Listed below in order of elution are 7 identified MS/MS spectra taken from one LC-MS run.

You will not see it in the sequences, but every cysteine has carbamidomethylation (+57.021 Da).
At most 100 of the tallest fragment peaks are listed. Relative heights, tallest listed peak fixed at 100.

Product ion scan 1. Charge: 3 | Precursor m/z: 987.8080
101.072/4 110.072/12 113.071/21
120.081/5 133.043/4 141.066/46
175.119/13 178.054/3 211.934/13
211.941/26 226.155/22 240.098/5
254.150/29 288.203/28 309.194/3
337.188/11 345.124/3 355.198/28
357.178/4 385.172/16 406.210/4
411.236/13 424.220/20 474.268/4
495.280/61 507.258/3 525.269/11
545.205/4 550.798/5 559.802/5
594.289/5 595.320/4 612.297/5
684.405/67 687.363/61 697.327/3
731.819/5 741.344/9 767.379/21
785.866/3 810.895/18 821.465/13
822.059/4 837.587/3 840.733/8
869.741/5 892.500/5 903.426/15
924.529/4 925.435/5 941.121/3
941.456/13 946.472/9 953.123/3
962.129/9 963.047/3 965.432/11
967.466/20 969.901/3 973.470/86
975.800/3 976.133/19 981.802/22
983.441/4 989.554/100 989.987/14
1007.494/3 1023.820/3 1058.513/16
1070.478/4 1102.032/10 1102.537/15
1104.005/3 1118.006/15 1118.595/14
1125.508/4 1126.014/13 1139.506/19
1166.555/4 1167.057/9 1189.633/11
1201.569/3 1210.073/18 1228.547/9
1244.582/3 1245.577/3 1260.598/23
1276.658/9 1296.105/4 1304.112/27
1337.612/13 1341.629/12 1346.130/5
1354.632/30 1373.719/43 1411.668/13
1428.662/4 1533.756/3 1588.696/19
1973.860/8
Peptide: (+43.01)-PLTSTSESHSGTLSCPSAEPAHPLGELR (99%)
Error: +3.0 ppm
Backbone bonds with an ion: 24 of 27
Fragment annotation: imm. H = 110.072 | a1 = 113.071 | imm. C(cam) = 133.043 | b1 = 141.066 | y1 = 175.119 | a2 = 226.155 | b2 = 254.150 | y2 = 288.203 | b3-H2O = 337.188 | internal SCP = 345.124 | b3 = 355.198 | internal PSAE = 385.172 | y7++ = 411.236 | b4-H2O = 424.220 | y4 = 474.268 | y9++ = 495.280 | b5-H2O = 525.269 | y10-H2O++ = 550.798 | y10++ = 559.802 | y11++ = 595.320 | b6-H2O = 612.297 | y6 = 684.405 | y13++ = 687.363 | b7-H2O = 741.344 | y14++ = 767.379 | y15++ = 810.895 | y7 = 821.465 | y25+++ = 869.741 | y8 = 892.500 | y26+++ = 903.426 | y27+++ = 941.121 | y18++ = 946.472 | b9-H2O = 965.432 | p-H2O+++ = 981.802 | b9 = 983.441 | y9 = 989.554 | y19++ = 989.987 | y20++ = 1058.513 | b10 = 1070.478 | y21++ = 1102.032 | y21++ isotope = 1102.537 | y10 = 1118.595 | b22++ = 1139.506 | y22++ = 1166.555 | y22++ isotope = 1167.057 | y11 = 1189.633 | y23++ = 1210.073 | b12 = 1228.547 | b24++ = 1244.582 | y24++ = 1260.598 | y12 = 1276.658 | y25++ = 1304.112 | b26++ = 1337.612 | b13 = 1341.629 | y26-NH3++ = 1346.130 | y26++ = 1354.632 | y13 = 1373.719 | b14 = 1428.662 | y14 = 1533.756 | b15 = 1588.696

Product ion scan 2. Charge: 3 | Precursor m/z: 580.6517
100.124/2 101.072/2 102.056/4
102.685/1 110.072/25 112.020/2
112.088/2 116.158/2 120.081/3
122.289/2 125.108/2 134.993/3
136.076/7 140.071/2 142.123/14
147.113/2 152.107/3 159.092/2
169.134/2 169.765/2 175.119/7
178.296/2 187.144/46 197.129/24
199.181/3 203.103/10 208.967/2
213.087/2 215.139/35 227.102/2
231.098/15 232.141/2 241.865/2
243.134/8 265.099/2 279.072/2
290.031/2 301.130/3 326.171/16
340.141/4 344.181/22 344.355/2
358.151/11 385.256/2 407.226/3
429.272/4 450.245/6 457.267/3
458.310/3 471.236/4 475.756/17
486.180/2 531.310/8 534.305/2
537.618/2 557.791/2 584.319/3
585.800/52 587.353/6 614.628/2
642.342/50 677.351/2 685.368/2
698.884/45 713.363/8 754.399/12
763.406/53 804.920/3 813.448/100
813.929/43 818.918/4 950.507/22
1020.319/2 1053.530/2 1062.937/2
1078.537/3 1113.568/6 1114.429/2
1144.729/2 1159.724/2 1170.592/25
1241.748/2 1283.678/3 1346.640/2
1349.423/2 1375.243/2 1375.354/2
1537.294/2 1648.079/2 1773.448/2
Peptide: ITELIGYHPEELLGR (99%)
Error: +4.5 ppm
Backbone bonds with an ion: 12 of 14
Fragment annotation: imm. E = 102.056 | imm. H = 110.072 | imm. R-NH3 = 112.088 | imm. Y = 136.076 | y1 = 175.119 | a2 = 187.144 | b2-H2O = 197.129 | internal TE-CO = 203.103 | internal TE-H2O = 213.087 | b2 = 215.139 | internal PE = 227.102 | internal TE = 231.098 | y2 = 232.141 | internal EL = 243.134 | internal YH = 301.130 | b3-H2O = 326.171 | b3 = 344.181 | internal GYH = 358.151 | y7++ = 407.226 | a4 = 429.272 | b4 = 457.267 | y4 = 458.310 | internal IGYH = 471.236 | y8++ = 475.756 | y10++ = 585.800 | y5 = 587.353 | y11++ = 642.342 | y12++ = 698.884 | y13-H2O++ = 754.399 | y13++ = 763.406 | y14-H2O++ = 804.920 | y7 = 813.448 | y14++ = 813.929 | y8 = 950.507 | y9 = 1113.568 | y10 = 1170.592 | y11 = 1283.678

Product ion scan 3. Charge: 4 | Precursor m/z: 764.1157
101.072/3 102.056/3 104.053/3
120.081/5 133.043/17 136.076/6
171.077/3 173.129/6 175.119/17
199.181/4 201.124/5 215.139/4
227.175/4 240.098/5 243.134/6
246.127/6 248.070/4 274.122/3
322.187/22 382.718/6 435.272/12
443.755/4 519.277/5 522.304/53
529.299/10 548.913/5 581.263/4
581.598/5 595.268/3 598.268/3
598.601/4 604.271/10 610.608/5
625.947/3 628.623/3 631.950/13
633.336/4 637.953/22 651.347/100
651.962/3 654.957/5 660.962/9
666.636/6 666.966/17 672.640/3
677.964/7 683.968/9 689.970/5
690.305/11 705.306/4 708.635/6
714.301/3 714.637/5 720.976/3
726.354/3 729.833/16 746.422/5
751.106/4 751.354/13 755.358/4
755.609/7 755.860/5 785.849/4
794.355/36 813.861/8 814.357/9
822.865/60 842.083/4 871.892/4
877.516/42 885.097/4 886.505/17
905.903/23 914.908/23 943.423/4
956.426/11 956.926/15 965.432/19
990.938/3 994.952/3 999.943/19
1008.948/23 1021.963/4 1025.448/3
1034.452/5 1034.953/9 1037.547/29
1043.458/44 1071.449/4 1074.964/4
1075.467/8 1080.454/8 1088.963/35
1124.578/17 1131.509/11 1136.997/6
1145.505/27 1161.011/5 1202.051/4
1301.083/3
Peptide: QRQPSEGSSSREEEGPSTSCILESLFR (99%)
Error: +5.9 ppm
Backbone bonds with an ion: 15 of 26
Fragment annotation: a1 = 101.072 | imm. E = 102.056 | imm. F = 120.081 | imm. C(cam) = 133.043 | internal SL-CO = 173.129 | y1 = 175.119 | internal IL-CO = 199.181 | internal SL = 201.124 | internal LE-CO = 215.139 | internal IL = 227.175 | internal LE = 243.134 | internal CI-CO = 246.127 | internal SC = 248.070 | internal CI = 274.122 | y2 = 322.187 | y6++ = 382.718 | y3 = 435.272 | y8++ = 519.277 | y4 = 522.304 | b15+++ = 548.913 | b16+++ = 581.263 | b16+++ isotope = 581.598 | y5-H2O = 633.336 | y5 = 651.347 | b6 = 726.354 | b13++ = 729.833 | y6-H2O = 746.422 | b14++ = 794.355 | b15-H2O++ = 813.861 | b15-NH3++ = 814.357 | b15++ = 822.865 | y7 = 877.516 | b17-H2O++ = 905.903 | b17++ = 914.908 | b18-H2O++ = 956.426 | b18-NH3++ = 956.926 | b18++ = 965.432 | b19-H2O++ = 999.943 | b19++ = 1008.948 | y8 = 1037.547 | b20-NH3++ = 1080.454 | b20++ = 1088.963 | y9 = 1124.578 | b21-NH3++ = 1136.997 | b21++ = 1145.505 | b22++ = 1202.051 | b24-H2O++ = 1301.083

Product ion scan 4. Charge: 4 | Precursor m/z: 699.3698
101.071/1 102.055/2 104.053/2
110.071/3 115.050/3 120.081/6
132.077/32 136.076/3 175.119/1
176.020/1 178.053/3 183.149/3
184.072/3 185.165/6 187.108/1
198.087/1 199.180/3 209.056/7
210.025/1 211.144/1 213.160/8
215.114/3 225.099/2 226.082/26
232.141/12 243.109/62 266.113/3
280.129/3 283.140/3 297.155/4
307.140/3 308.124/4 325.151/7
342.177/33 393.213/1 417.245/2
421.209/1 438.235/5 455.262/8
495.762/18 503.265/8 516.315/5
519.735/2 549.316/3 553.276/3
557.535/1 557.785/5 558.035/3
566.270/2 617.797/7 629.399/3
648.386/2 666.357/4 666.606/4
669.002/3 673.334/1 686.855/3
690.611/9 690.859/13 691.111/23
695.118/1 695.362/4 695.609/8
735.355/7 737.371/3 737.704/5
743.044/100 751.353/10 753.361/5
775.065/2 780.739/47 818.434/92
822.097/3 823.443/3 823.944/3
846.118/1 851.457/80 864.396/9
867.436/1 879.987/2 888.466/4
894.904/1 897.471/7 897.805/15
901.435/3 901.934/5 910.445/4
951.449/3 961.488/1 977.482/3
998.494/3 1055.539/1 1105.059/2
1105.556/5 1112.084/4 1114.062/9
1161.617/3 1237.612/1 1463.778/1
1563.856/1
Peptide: NQVIIPLVLSPDRDEDLMRQTEGR (90%)
Error: +2.1 ppm
Backbone bonds with an ion: 10 of 23
Fragment annotation: imm. Q = 101.071 | imm. E = 102.055 | imm. M = 104.053 | y1 = 175.119 | internal IP-CO = 183.149 | internal VI-CO = 185.165 | internal IP = 211.144 | internal VI = 213.160 | a2 = 215.114 | b2-H2O = 225.099 | b2-NH3 = 226.082 | y2 = 232.141 | b2 = 243.109 | b3-NH3 = 325.151 | b3 = 342.177 | b4-NH3 = 438.235 | b4 = 455.262 | y8++ = 495.762 | y9++ = 553.276 | y10++ = 617.797 | p-NH3++++ = 695.118 | y19+++ = 743.044 | y12++ = 753.361 | y20+++ = 780.739 | y21+++ = 818.434 | y22+++ = 851.457 | y19-H2O++ = 1105.059 | y19-H2O++ isotope = 1105.556 | y19++ = 1114.062

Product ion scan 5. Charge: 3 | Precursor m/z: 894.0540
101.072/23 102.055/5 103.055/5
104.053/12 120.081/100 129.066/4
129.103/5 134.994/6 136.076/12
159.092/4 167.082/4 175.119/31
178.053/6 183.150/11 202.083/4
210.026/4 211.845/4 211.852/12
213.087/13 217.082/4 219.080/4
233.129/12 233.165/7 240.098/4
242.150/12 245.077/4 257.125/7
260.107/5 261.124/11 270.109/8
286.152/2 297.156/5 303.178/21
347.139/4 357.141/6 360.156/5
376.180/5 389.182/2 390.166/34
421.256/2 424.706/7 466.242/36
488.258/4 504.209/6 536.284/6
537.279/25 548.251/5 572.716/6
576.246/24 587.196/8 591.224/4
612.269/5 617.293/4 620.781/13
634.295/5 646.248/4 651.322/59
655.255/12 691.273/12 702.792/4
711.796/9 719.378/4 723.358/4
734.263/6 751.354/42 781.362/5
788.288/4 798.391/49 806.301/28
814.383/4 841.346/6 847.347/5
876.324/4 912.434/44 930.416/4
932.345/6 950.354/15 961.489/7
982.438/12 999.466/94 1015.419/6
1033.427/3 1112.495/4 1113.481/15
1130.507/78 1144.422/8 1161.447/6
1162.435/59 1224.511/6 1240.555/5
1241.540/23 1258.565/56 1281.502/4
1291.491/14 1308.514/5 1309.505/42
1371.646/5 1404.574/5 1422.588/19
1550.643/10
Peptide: PYEWN(+0.98)DSGPDFIQMSNFNAYQR (99%)
Error: +2.4 ppm
Backbone bonds with an ion: 18 of 21
Fragment annotation: imm. Q = 101.072 | imm. E = 102.055 | imm. M = 104.053 | imm. F = 120.081 | imm. Y = 136.076 | imm. W = 159.092 | y1 = 175.119 | internal SN = 202.083 | internal PD = 213.087 | internal MS = 219.080 | a2 = 233.129 | internal IQ = 242.150 | internal QM = 260.107 | b2 = 261.124 | internal GPD = 270.109 | y2-NH3 = 286.152 | y2 = 303.178 | internal QMS = 347.139 | internal DSGP = 357.141 | internal PDF = 360.156 | b3 = 390.166 | y3 = 466.242 | y4 = 537.279 | a4 = 548.251 | b4 = 576.246 | y10-H2O++ = 620.781 | y5-NH3 = 634.295 | y5 = 651.322 | b5 = 691.273 | y12-NH3++ = 751.354 | y6-NH3 = 781.362 | b6-H2O = 788.288 | y6 = 798.391 | b6 = 806.301 | y7 = 912.434 | b8-H2O = 932.345 | b8 = 950.354 | y8-NH3 = 982.438 | y8 = 999.466 | y9-H2O = 1112.495 | y9-NH3 = 1113.481 | y9 = 1130.507 | b10-H2O = 1144.422 | b10 = 1162.435 | y10-H2O = 1240.555 | y10-NH3 = 1241.540 | y10 = 1258.565 | a11 = 1281.502 | b11-H2O = 1291.491 | b11 = 1309.505 | y11 = 1371.646 | b12-H2O = 1404.574 | b12 = 1422.588 | b13 = 1550.643

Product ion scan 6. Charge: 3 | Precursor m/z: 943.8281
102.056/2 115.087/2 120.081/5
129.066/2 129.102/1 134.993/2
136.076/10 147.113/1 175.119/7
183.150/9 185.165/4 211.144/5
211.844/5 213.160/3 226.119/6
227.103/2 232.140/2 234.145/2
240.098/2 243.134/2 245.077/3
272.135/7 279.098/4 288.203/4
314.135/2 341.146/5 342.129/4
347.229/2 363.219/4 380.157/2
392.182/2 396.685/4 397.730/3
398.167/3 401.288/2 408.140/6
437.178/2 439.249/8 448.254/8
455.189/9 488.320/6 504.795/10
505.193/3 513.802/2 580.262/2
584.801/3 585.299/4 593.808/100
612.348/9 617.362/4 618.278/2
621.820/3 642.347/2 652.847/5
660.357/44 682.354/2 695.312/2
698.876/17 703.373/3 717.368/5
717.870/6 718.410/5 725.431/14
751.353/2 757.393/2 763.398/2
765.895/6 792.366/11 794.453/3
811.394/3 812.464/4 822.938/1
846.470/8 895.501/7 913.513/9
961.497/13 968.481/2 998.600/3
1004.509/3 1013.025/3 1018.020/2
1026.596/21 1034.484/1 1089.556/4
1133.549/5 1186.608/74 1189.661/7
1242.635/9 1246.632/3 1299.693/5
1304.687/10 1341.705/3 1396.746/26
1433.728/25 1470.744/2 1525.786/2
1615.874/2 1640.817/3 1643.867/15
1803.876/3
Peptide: RN(+0.98)GLGLISTIYDEPLPQDQTESLLR (99%)
Error: +2.4 ppm
Backbone bonds with an ion: 20 of 24
Fragment annotation: imm. E = 102.056 | imm. Y = 136.076 | y1 = 175.119 | internal PL-CO = 183.150 | internal PL = 211.144 | internal PQ = 226.119 | internal EP = 227.103 | internal DE = 245.077 | b2 = 272.135 | internal YD = 279.098 | y2 = 288.203 | internal PQD = 341.146 | internal DEP = 342.129 | b7++ = 363.219 | internal IYD = 392.182 | b8-H2O++ = 397.730 | y3 = 401.288 | internal YDE = 408.140 | b9-H2O++ = 448.254 | y4 = 488.320 | b10-H2O++ = 504.795 | internal YDEP = 505.193 | b10++ = 513.802 | y10-H2O++ = 584.801 | y10-NH3++ = 585.299 | y10++ = 593.808 | b6 = 612.348 | y5 = 617.362 | b12++ = 652.847 | y12++ = 698.876 | b13++ = 717.368 | b13++ isotope = 717.870 | y6 = 718.410 | b7 = 725.431 | y13++ = 763.398 | b14++ = 765.895 | b8-H2O = 794.453 | b8 = 812.464 | y7 = 846.470 | b9-H2O = 895.501 | b9 = 913.513 | y8 = 961.497 | a10 = 998.600 | b10 = 1026.596 | y9 = 1089.556 | y10 = 1186.608 | b11 = 1189.661 | y11 = 1299.693 | b12 = 1304.687 | y12 = 1396.746 | b13 = 1433.728 | y13 = 1525.786 | a15 = 1615.874 | y14 = 1640.817 | b15 = 1643.867 | y15 = 1803.876

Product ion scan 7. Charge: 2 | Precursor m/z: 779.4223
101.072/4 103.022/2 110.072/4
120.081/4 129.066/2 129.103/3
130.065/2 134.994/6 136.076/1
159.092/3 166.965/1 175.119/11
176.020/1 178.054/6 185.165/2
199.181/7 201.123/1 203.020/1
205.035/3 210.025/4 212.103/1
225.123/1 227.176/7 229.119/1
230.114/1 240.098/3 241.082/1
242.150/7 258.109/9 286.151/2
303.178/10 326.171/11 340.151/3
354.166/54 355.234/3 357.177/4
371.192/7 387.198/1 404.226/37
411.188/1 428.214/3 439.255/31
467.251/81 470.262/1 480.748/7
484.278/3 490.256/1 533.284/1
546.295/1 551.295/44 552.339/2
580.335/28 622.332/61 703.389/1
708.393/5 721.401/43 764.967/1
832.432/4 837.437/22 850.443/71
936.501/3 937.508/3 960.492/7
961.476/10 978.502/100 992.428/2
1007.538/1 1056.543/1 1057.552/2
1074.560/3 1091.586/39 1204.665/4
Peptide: (-17.03)-QEILLQEVAFTQR (99%)
Error: +6.5 ppm
Backbone bonds with an ion: 11 of 12
Fragment annotation: imm. Q = 101.072 | imm. F = 120.081 | y1 = 175.119 | internal IL-CO = 199.181 | internal EV-CO = 201.123 | internal TQ-H2O = 212.103 | internal IL = 227.176 | internal EV = 229.119 | internal TQ = 230.114 | internal QE-H2O = 240.098 | b2 = 241.082 | internal LQ = 242.150 | internal QE = 258.109 | y2-NH3 = 286.151 | y2 = 303.178 | a3 = 326.171 | b3 = 354.166 | internal LLQ = 355.234 | internal QEV = 357.177 | internal LQE = 371.192 | y3-NH3 = 387.198 | y3 = 404.226 | internal QEVA = 428.214 | a4 = 439.255 | b4 = 467.251 | internal LQEV = 470.262 | y8-H2O++ = 480.748 | internal LLQE = 484.278 | y4-H2O = 533.284 | y9++ = 546.295 | y4 = 551.295 | a5 = 552.339 | b5 = 580.335 | y5 = 622.332 | y6-H2O = 703.389 | b6 = 708.393 | y6 = 721.401 | y7-H2O = 832.432 | b7 = 837.437 | y7 = 850.443 | b8 = 936.501 | b8 isotope = 937.508 | y8-H2O = 960.492 | y8-NH3 = 961.476 | y8 = 978.502 | b9 = 1007.538 | y9-NH3 = 1074.560 | y9 = 1091.586 | y10 = 1204.665

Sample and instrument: organism=Homo sapiens. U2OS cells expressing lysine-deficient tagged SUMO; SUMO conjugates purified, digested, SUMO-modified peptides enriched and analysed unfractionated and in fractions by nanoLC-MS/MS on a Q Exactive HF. The sample: strain: U2OS; material: cells; method: Q Exactive HF; fraction: F4. Peptides were generated by digestion with trypsin. Method used for fragmentation: HCD.